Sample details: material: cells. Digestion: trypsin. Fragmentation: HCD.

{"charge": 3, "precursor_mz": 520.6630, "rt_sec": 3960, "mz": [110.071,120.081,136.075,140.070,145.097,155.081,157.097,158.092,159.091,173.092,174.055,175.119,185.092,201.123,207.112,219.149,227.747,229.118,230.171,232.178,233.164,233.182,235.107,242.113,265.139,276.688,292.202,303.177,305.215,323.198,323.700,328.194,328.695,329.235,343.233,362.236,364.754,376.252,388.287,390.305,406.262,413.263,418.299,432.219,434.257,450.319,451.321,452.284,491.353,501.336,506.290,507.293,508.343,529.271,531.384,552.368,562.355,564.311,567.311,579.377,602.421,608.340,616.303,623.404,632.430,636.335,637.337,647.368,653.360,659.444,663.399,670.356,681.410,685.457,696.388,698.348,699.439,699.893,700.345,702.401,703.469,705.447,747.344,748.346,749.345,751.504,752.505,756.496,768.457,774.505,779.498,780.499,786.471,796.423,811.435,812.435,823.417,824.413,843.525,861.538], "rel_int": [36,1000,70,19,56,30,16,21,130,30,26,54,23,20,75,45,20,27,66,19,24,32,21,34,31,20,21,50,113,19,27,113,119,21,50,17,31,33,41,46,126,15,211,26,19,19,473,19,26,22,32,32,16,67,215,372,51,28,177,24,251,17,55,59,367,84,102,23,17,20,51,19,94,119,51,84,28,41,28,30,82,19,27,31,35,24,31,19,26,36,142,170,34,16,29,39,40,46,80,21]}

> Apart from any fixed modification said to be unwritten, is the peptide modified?
Yes. Modification list: a TMTpro tag on the N-terminus and a TMTpro tag on K9.

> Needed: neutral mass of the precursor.
In daltons, 1558.967, from (m/z − 1.00728) × 3.

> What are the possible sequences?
{"(tmtpro)-LLATASFTK(tmtpro)": "99%"}

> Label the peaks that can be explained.
120.081,Imm-F
451.321,y1
552.368,y2
602.421,b3
531.384,b2
418.299,b1
685.457,b4-H2O
305.215,intact tag
703.469,b4
843.525,b6-H2O
207.112,internal-SF-CO
145.097,internal-AT-CO
390.305,a1
774.505,b5
786.471,y4
506.290,y7-H2O^2
155.081,internal-AT-H2O
173.092,internal-AT
699.439,y3
768.457,y4-H2O
235.107,internal-SF
861.538,b6
276.688,y2^2
756.496,b5-H2O
Another precursor seems to contribute: (tmtpro)-FDMLMSPEGAR, 3+, precursor 519.93. Ions: y1 175.119, y3 303.177, y4 432.219, y5 529.271, b2 567.311, y6 616.303, b3 698.348, y7 747.344, b4 811.435